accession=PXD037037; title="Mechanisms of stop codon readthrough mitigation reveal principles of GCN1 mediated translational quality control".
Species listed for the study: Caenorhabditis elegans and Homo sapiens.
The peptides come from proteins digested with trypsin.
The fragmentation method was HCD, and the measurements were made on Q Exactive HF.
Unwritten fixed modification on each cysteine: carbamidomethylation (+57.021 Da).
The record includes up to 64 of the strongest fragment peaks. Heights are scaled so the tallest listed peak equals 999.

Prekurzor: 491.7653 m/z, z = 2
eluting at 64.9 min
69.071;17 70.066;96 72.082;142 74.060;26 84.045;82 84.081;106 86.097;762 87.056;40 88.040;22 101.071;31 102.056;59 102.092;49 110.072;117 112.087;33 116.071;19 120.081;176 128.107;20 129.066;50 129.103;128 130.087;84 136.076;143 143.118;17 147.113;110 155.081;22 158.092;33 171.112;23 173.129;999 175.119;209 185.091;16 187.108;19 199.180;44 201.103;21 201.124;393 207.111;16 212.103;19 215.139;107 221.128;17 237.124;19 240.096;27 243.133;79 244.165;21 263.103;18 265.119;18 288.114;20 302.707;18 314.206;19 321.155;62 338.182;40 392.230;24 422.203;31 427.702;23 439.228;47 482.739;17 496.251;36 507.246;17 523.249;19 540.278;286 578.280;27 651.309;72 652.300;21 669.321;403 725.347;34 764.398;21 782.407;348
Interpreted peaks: 175.119 y1 | 338.182 y2 | 439.228 y3 | 540.278 y4 | 669.321 y5 | 782.407 y6 | 201.124 b2 | 314.206 b3 | 158.092 y1-17 | 321.155 y2-17 | 422.203 y3-17 | 523.249 y4-17 | 651.309 y5-18 | 652.300 y5-17 | 764.398 y6-18 | 173.129 a2 | 215.139 int IE-28 | 237.124 int TY-28 | 243.133 int IE | 265.119 int TY | 74.060 immonium T | 84.045 immonium E-18 | 86.097 immonium L/I | 102.056 immonium E | 112.087 immonium R-17 | 136.076 immonium Y
Possible sequences:
1) SLIETTYR [99%]
Theoretical neutral mass: 981.5131 Da; Backbone bonds with an ion: 6 of 7; Protein match: PhosphoLipase A2 Group (plag-15, Q21515); Protein's organism: Caenorhabditis elegans